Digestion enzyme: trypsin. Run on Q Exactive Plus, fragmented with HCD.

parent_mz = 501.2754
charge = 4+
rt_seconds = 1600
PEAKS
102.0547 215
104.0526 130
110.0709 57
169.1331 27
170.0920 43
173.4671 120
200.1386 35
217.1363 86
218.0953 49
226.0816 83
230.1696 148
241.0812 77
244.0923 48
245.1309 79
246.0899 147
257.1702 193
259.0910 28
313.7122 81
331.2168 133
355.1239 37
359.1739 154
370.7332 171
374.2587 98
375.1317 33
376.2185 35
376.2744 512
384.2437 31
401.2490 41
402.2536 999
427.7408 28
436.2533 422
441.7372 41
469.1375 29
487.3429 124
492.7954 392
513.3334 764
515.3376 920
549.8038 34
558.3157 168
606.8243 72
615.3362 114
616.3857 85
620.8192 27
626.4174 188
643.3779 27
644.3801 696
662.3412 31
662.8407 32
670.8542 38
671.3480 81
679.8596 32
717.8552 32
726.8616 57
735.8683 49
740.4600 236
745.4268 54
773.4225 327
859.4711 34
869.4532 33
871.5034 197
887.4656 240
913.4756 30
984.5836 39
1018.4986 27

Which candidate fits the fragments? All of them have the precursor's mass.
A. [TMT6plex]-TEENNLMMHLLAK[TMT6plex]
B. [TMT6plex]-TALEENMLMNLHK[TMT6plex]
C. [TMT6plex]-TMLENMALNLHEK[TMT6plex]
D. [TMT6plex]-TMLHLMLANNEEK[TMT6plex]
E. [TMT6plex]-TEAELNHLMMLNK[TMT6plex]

[TMT6plex]-TALEENMLMNLHK[TMT6plex], option B. Looking at matched b and y ions, we get 2 for A, 21 for B, 2 for C, 2 for D and 6 for E.

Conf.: very high
Peak assignments:
102.0547  imm. E
104.0526  imm. M
110.0709  imm. H
217.1363  int ML-CO
218.0953  int NM-CO
226.0816  int EN-H2O
230.1696  intact tag
241.0812  int EE-H2O
244.0923  int EN
245.1309  int ML
246.0899  int NM
257.1702  y2++
259.0910  int EE
313.7122  y3++
331.2168  b1+
359.1739  int NML
370.7332  y4++
374.2587  a2+
375.1317  int ENM
376.2744  y1+
384.2437  b2-H2O+
402.2536  b2+
427.7408  y5-NH3++
436.2533  y5++
487.3429  a3+
492.7954  y6++
513.3334  y2+
515.3376  b3+
549.8038  y7-NH3++
558.3157  y7++
606.8243  y8-NH3++
615.3362  y8++
616.3857  a4+
626.4174  y3+
644.3801  b4+
670.8542  y9-H2O++
671.3480  y9-NH3++
679.8596  y9++
735.8683  y10-NH3++
740.4600  y4+
745.4268  a5+
773.4225  b5+
859.4711  a6+
869.4532  b6-H2O+
871.5034  y5+
887.4656  b6+
984.5836  y6+
1018.4986  b7+